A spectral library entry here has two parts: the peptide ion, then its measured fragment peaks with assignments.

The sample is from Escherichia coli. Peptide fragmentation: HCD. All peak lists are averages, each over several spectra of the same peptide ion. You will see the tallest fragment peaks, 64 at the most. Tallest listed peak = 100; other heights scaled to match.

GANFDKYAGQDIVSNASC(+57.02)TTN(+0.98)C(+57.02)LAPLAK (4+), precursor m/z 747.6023
pico 211.144 intens. 11 int PL;
pico 213.160 intens. 13 int IV;
pico 218.150 intens. 23 y2;
pico 229.118 intens. 10 int DI;
pico 240.134 intens. 13;
pico 243.110 intens. 15 b3;
pico 244.093 intens. 13 int QD;
pico 244.130 intens. 9 int DK;
pico 301.116 intens. 13 int GQD;
pico 372.149 intens. 10 int AGQD;
pico 428.288 intens. 100 y4;
pico 472.279 intens. 12;
pico 499.325 intens. 30 y5;
pico 584.256 intens. 21 b11²⁺;
pico 612.409 intens. 27 y6;
pico 648.375 intens. 14;
pico 702.364 intens. 39;
pico 717.374 intens. 15;
pico 717.538 intens. 16;
pico 729.414 intens. 10;
pico 738.393 intens. 11;
pico 772.443 intens. 18 y7;
pico 778.334 intens. 17;
pico 796.363 intens. 15 b7;
pico 814.439 intens. 12;
pico 815.432 intens. 12;
pico 815.627 intens. 11;
pico 826.391 intens. 10 b16²⁺;
pico 828.426 intens. 14;
pico 830.932 intens. 9;
pico 831.432 intens. 12;
pico 850.459 intens. 10;
pico 867.396 intens. 19 b8;
pico 868.414 intens. 10 b8 M+1;
pico 869.951 intens. 10;
pico 873.812 intens. 19;
pico 877.960 intens. 12;
pico 878.464 intens. 16;
pico 885.460 intens. 11;
pico 886.460 intens. 18;
pico 887.466 intens. 52 y8;
pico 907.170 intens. 31;
pico 921.464 intens. 9;
pico 924.421 intens. 11 b9;
pico 925.412 intens. 13 b9 M+1;
pico 933.484 intens. 13;
pico 942.480 intens. 14;
pico 956.479 intens. 13;
pico 957.498 intens. 10;
pico 962.499 intens. 14;
pico 988.516 intens. 28 y9;
pico 990.521 intens. 17;
pico 992.538 intens. 9;
pico 1020.515 intens. 13;
pico 1021.004 intens. 23;
pico 1051.522 intens. 9;
pico 1052.487 intens. 10 b10;
pico 1089.564 intens. 20 y10;
pico 1155.646 intens. 36;
pico 1167.508 intens. 51 b11;
pico 1249.594 intens. 10 y11;
pico 1252.639 intens. 12;
pico 1280.589 intens. 13 b12;
pico 1336.630 intens. 10 y12
Estimated probability: 99%